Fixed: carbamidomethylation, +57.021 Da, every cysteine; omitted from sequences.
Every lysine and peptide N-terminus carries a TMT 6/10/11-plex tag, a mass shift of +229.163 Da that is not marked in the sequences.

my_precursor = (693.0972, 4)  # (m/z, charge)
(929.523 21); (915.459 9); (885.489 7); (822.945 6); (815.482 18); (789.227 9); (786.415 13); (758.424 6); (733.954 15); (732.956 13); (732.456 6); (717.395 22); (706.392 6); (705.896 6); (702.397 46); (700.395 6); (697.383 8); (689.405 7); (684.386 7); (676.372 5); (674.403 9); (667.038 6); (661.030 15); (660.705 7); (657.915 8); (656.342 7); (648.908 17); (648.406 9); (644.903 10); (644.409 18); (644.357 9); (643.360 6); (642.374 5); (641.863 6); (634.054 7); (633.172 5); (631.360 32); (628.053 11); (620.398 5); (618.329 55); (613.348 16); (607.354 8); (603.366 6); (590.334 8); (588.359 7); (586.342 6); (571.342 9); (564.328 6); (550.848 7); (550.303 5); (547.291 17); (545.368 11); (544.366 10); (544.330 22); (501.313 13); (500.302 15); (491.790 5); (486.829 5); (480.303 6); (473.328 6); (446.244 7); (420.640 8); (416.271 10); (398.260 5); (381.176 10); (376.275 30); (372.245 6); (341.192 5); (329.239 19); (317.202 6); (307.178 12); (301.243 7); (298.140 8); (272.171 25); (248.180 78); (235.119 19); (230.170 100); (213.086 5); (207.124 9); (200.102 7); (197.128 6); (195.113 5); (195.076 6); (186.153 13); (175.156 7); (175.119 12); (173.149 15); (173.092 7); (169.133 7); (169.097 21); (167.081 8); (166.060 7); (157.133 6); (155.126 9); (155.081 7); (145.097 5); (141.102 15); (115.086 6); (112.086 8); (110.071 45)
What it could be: {"VSQSALNPHQS[+79.9663]PDFKRS[+79.9663]PR": "99%"}
Mods: phosphorylation on S11 and phosphorylation on S17 | Formula: C108[13C]8H189N33[15N]2O39P2 | Theoretical neutral mass: 2768.3566 Da | Precursor mass error: +1.1 ppm | Explained intensity: 36% | Bonds covered: 12 of 18 | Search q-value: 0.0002 | Species: Homo sapiens | Observed mass: 2768.360 Da | Order not shown by the fragments: P8-S11, P12-D13, F14-K15, R16-S17
Assigned peaks: 110.071: immonium H, 112.086: immonium R-NH3, 175.119: y1, 230.170: intact tag, 272.171: y2, 298.140: y4^2+, 301.243: a1, 329.239: b1, 341.192: y3-H3PO4, 398.260: b2-H2O, 416.271: b2, 501.313: y6-H3PO4^2+, 544.330: b3, 550.303: y6^2+, 603.366: a4, 607.354: y8-H3PO4^2+, 613.348: b4-H2O, 631.360: b4, 656.342: y8^2+, 674.403: a5, 684.386: b5-H2O, 702.397: b5, 815.482: b6, 929.523: b7

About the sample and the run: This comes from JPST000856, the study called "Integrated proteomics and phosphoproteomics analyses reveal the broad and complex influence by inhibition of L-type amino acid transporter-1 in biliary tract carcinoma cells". The sample analysed here came from Homo sapiens. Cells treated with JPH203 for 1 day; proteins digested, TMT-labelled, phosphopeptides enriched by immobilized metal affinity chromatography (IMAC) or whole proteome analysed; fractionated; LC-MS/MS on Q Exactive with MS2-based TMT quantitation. Recorded for this sample: strain: HuCCT1; material: biliary tract cancer cells; extract: IMAC phosphopeptide enrichment. Digestion enzyme: trypsin. The spectra were recorded on Q Exactive.